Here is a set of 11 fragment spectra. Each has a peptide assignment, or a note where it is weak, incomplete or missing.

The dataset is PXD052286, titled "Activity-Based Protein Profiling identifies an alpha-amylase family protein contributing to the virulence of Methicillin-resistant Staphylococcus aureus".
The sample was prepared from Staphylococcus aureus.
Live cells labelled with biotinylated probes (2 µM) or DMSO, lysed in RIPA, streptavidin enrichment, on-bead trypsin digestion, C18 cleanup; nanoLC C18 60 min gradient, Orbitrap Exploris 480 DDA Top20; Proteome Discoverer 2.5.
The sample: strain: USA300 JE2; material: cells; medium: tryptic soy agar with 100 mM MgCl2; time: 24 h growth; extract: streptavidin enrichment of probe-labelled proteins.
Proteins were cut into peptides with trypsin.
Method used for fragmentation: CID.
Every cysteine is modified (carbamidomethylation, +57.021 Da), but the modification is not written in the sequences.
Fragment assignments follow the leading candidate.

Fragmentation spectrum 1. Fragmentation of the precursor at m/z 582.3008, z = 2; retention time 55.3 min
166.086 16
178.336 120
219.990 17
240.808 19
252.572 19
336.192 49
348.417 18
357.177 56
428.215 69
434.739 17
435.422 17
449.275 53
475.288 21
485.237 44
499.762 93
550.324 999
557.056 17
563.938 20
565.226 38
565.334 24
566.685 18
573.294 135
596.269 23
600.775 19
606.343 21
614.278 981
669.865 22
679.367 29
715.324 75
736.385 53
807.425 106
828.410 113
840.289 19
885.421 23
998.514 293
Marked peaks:
166.086: y1
336.192: y3
357.177: b3
428.215: b4
449.275: y4
485.237: b5
550.324: y5
573.294: prec-H2O++
596.269: b6-H2O
614.278: b6
679.367: y6
715.324: b7
736.385: y7
807.425: y8
828.410: b8
998.514: b10
Peptide candidates:
1. DLQAGETIGLF (very strong, 99%)

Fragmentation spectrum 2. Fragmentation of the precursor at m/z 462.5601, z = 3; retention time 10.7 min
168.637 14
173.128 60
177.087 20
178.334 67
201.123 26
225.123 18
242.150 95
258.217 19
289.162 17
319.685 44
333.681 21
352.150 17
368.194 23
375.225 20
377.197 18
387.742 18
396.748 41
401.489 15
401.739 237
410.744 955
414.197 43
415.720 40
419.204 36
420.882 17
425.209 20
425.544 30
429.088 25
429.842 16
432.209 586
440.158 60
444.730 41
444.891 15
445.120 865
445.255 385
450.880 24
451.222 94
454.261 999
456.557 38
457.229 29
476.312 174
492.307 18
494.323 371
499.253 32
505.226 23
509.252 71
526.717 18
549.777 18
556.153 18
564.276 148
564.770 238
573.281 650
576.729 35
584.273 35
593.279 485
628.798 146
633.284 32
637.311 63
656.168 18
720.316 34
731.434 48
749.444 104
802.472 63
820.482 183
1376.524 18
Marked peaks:
173.128: a2
201.123: b2
333.681: b6++
352.150: y6-NH3++
368.194: b7-H2O++
377.197: b7++
456.557: prec-H2O+++
505.226: y4
584.273: y10-H2O++
593.279: y10++
633.284: y5
720.316: y6
Peptide candidates:
1. SITHNISQNEDK (very weak, 35%)

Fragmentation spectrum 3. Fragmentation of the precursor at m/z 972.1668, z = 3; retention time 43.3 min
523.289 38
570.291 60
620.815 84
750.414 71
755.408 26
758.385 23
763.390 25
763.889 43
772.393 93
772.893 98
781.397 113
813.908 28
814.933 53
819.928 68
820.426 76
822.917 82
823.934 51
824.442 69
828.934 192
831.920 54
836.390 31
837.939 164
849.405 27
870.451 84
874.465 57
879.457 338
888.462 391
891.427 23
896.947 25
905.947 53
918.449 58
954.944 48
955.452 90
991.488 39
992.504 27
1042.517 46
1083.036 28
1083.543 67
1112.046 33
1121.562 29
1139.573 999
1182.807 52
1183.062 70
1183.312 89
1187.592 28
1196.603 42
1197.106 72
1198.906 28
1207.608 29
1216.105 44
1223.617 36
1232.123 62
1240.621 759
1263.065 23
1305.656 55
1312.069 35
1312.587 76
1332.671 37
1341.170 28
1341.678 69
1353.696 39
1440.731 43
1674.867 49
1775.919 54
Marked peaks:
523.289: y5
570.291: y11++
620.815: y12++
750.414: y8
772.393: b15-H2O++
772.893: b15-H2O++ 13C
781.397: b15++
828.934: b16-H2O++
837.939: b16++
879.457: y9
888.462: b17++
1042.517: y10
1083.036: b20++
1083.543: b20++ 13C
1121.562: y11-H2O
1139.573: y11
1187.592: b23-H2O++
1196.603: b23++
1197.106: b23++ 13C
1216.105: y23++
1232.123: b24++
1240.621: y12
1305.656: b25++
1332.671: b26-NH3++
1341.170: b26++
1341.678: b26++ 13C
1353.696: y13
1440.731: y14
1674.867: b16
1775.919: b17
Peptide candidates:
1. LEAGLPLHGQDLTESITPYEGGIAFASK (strong, 90%)

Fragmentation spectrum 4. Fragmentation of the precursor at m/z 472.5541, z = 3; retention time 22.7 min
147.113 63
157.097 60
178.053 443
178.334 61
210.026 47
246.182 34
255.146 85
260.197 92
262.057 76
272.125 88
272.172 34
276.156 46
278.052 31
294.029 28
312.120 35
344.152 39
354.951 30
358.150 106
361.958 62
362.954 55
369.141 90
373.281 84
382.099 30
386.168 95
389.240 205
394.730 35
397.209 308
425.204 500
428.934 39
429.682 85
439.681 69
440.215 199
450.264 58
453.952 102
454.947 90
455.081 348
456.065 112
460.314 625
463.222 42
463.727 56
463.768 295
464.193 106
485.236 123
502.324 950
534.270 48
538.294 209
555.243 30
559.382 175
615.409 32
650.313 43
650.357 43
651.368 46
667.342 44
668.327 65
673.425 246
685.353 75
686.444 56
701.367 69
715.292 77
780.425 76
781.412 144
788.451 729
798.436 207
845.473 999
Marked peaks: none
Peptide candidates: unassigned

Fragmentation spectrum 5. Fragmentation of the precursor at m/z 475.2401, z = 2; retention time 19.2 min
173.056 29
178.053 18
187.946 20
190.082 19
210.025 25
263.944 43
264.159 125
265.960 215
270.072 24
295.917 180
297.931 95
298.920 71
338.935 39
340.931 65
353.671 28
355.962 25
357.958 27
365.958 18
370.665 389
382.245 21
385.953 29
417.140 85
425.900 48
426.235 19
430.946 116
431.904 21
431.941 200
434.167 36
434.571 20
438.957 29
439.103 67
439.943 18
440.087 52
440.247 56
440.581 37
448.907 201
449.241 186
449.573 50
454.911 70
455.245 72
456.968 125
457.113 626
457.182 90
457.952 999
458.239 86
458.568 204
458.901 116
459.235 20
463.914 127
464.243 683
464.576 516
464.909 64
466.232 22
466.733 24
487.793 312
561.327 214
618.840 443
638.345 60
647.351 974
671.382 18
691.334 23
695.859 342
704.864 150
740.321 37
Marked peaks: none
Peptide candidates: unidentified

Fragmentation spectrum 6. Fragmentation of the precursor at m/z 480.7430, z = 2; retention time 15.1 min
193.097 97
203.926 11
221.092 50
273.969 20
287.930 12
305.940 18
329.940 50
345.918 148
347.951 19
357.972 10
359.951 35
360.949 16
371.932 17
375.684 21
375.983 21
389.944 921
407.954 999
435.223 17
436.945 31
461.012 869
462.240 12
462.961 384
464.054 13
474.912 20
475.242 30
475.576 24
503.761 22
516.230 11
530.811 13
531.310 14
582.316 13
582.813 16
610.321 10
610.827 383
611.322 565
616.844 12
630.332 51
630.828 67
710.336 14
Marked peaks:
710.336: y6
Peptide candidates:
1. IHAFDETK (very weak, 35%)

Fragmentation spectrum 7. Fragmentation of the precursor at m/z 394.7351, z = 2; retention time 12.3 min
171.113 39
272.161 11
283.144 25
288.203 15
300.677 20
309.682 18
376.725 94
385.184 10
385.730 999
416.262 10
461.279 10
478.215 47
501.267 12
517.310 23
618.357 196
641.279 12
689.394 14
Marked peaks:
171.113: b2
272.161: b3
288.203: y2
300.677: y5-H2O++
309.682: y5++
385.730: prec-H2O++
416.262: y3
501.267: b5
517.310: y4
618.357: y5
689.394: y6
Peptide candidates:
1. VATTQLR (very strong, 99%)

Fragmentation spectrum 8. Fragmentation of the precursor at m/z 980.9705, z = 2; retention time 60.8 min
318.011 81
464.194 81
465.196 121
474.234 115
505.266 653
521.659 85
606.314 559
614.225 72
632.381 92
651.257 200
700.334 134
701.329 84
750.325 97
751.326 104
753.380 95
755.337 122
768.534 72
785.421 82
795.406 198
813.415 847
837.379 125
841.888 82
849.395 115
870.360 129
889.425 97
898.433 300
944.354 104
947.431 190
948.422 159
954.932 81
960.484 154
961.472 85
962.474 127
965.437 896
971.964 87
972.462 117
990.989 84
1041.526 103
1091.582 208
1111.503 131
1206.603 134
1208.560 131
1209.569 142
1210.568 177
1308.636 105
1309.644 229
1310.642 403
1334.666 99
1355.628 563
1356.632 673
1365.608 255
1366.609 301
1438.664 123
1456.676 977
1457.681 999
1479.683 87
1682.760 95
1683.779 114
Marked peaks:
474.234: internal PQFT
505.266: y4
606.314: y5
700.334: internal PQFTPE
753.380: y6
755.337: b6
870.360: b7
960.484: y8-H2O
961.472: y8-NH3
965.437: b8-H2O
971.964: prec-H2O++
972.462: prec-NH3++
1091.582: y9
1206.603: y10
1208.560: b10
1209.569: b10 13C
1210.568: b10 13C2
1334.666: y11
1355.628: b11
1356.632: b11 13C
1438.664: b12-H2O
1456.676: b12
1457.681: b12 13C
1682.760: b14
Peptide candidates:
1. QTYSFQDLPQFTPEIF (strong, 90%)

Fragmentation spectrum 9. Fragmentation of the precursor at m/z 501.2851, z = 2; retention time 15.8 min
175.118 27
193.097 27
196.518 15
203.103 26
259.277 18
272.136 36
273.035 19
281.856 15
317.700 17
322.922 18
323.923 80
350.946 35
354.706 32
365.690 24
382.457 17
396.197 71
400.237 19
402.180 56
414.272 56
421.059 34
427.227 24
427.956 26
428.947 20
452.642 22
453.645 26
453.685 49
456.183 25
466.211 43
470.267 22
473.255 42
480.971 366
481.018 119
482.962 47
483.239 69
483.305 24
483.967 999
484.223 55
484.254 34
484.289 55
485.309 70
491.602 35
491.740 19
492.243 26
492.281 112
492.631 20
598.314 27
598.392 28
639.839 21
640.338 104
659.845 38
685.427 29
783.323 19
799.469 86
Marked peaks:
203.103: b2
400.237: y8++
414.272: y4
485.309: y5
492.281: prec-H2O++
598.392: y6
685.427: y7
799.469: y8
Peptide candidates:
1. TTNSLAPVAK (moderate, 80%)

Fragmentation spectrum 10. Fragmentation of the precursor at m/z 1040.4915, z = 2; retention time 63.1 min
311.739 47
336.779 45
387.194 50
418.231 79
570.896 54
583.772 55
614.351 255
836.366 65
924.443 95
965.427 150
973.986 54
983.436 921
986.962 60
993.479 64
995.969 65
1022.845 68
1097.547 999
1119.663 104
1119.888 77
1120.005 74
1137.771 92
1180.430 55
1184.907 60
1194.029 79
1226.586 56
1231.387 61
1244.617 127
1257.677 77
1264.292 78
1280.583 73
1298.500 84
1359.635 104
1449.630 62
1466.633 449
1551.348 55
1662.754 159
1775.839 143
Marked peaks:
418.231: y5
614.351: y7
836.366: b7
965.427: b8-H2O
983.436: b8
1097.547: y12
1244.617: y13
1359.635: y14
1466.633: b13
1662.754: b15
1775.839: b16
Peptide candidates:
1. DLLSEYDFPGDDVPVIAGSA (strong, 90%)

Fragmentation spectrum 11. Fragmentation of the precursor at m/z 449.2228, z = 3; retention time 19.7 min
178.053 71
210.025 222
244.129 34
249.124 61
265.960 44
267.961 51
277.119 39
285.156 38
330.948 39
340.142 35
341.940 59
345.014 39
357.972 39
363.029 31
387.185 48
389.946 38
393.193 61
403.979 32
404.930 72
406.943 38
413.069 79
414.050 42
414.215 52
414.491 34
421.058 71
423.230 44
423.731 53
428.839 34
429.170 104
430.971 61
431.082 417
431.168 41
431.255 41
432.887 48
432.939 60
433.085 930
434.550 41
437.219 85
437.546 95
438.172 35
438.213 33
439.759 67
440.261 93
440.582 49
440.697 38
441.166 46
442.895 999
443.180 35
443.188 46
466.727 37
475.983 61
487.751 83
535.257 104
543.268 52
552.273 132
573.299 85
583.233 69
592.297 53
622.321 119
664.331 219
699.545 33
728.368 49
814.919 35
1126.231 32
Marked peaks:
387.185: b6++
393.193: y7++
414.215: b3
466.727: y8++
535.257: y9++
543.268: b4-H2O
573.299: y5
Peptide candidates:
1. YIHFPDNNTPK (weak, 50%)